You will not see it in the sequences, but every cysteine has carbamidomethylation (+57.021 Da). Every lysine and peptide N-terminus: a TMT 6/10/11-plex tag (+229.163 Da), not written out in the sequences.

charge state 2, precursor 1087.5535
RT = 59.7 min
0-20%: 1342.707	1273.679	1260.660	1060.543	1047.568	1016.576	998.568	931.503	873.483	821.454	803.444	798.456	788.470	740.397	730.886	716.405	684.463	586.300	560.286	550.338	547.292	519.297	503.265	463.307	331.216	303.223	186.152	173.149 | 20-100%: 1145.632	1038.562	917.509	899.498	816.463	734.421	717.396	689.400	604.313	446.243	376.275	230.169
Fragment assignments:
230.17,intact tag
734.42,y5
717.40,b5
446.24,b2
604.31,b4
689.40,a5
816.46,b6
917.51,b7
1038.56,precursor-H3PO4(2+)
376.28,y1
899.50,b7-H2O
550.34,y3
463.31,y2
803.44,y6-H3PO4
1060.54,y8-H3PO4
1260.66,y10-H3PO4
547.29,b3
788.47,a6
331.22,b1
931.50,y7-H3PO4
1016.58,b8
1342.71,b11-H3PO4
586.30,b4-H2O
998.57,b8-H2O
1273.68,b10
716.41,y5-H2O
303.22,a1
798.46,b6-H2O
519.30,a3
Candidate: TDTGIVTVEQS[Phospho]PSSSK
Match probability: 99%
Modifications: phosphorylation on S11
Matched intensity: 88%
Bond coverage: 13 of 15
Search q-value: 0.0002
Taxon: Homo sapiens
Precursor neutral mass: 2173.092 Da
Order not fixed by the main ion series: E9-Q10, P12-S13

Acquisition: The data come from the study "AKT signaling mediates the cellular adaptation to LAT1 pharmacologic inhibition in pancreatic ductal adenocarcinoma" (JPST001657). The specimen is from Homo sapiens. Digested with trypsin. The data come from Q Exactive.